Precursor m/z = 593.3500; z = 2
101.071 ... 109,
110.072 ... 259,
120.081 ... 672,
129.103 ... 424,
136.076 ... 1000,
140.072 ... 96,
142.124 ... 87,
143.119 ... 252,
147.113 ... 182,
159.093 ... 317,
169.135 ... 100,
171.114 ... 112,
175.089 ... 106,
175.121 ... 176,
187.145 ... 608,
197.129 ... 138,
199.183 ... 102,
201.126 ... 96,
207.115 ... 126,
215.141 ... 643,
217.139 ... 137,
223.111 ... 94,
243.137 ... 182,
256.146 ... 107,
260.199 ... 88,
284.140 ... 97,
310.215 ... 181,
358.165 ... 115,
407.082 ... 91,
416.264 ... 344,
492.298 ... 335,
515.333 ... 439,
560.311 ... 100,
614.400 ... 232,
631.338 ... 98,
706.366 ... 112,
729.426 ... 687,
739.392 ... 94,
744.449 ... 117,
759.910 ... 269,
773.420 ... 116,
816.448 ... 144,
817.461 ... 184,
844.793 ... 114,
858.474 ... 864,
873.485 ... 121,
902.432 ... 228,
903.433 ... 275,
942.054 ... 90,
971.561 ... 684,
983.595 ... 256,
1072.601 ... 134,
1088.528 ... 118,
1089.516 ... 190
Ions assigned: 175.121 (y1), 416.264 (y4), 515.333 (y5), 614.400 (y6), 729.426 (y7), 858.474 (y8), 971.561 (y9), 1072.601 (y10), 215.141 (b2), 197.129 (b2-H2O), 310.215 (b3-H2O), 187.145 (a2), 358.165 (internal LED)
ID: LTLEDVVAVAR (confidence 0.99)
Calculated mass: 1184.6765 Da | Share of listed intensity explained: 40% | Backbone bonds with an ion: 8 of 10 | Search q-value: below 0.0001 | Organism: Acididesulfobacillus acetoxydans | Measured neutral mass: 1184.685 Da | Stretches of unproven order: A8-A10

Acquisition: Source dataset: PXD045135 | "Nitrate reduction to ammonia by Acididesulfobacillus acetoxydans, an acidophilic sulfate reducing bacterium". Species: Acididesulfobacillus acetoxydans. Sample details: strain: DSM 29876; material: cells; medium: anoxic basal medium with glycerol and yeast extract; time: mid-exponential phase; treatment: nitrate as electron acceptor (20 mM nitrate). The peptides result from digestion with trypsin. Instrument = Orbitrap Exploris 480; fragmentation = HCD.